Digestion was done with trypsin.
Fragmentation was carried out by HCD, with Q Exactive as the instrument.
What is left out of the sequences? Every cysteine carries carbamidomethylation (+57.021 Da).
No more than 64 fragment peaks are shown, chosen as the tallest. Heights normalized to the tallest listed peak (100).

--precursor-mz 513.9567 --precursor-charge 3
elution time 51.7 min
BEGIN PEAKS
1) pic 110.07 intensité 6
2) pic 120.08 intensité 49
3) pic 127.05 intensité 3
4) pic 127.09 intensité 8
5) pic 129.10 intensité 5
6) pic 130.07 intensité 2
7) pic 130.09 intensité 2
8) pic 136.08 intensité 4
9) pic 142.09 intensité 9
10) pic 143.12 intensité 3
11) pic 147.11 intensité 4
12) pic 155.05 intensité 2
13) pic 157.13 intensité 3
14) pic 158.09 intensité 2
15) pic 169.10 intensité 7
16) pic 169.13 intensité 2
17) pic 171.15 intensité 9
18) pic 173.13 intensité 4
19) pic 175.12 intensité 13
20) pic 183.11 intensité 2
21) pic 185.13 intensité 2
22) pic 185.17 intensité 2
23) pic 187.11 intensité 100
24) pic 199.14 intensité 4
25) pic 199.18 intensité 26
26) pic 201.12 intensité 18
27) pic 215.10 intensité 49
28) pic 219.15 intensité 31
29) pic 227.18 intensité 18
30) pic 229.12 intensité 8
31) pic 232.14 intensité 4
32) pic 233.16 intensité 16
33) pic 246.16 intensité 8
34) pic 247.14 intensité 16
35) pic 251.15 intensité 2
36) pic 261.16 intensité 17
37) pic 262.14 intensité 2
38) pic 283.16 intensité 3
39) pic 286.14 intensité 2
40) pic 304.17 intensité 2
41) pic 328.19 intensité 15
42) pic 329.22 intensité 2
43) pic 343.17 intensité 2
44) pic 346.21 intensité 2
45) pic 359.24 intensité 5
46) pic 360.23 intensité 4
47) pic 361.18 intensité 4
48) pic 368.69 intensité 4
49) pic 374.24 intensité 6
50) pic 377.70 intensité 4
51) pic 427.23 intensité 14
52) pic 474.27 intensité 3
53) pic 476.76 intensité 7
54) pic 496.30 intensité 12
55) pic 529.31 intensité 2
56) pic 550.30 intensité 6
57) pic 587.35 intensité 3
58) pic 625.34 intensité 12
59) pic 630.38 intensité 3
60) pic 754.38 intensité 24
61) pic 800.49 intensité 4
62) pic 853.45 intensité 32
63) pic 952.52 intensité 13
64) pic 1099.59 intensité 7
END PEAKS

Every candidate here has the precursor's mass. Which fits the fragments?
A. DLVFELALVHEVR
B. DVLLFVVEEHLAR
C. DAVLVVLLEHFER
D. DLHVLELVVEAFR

Best fit: B
A count of matched b and y ions gives 3 for A, 15 for B, 2 for C and 2 for D.

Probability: 99%
Assignments:
a2	187.11
immonium F	120.08
b2	215.10
y7	853.45
int(FV-CO)	219.15
int(LL-CO)	199.18
y6	754.38
int(LL)	227.18
int(VE-CO)	201.12
int(LF)	261.16
int(FV)	247.14
int(LF-CO)	233.16
b3	328.19
y7 2+	427.23
y1	175.12
y8	952.52
y5	625.34
y4	496.30
int(VV-CO)	171.15
y2	246.16
int(VE)	229.12
y8 2+	476.76
y9	1099.59
int(LLF)	374.24
immonium H	110.07
y9 2+	550.30
y3	359.24
int(LFV)	360.23
int(VV)	199.14
y6-H2O 2+	368.69
y6 2+	377.70
int(LA-CO)	157.13
y1-NH3	158.09
y5-H2O 2+	304.17
int(FVV)	346.21
int(HL)	251.15
int(LA)	185.13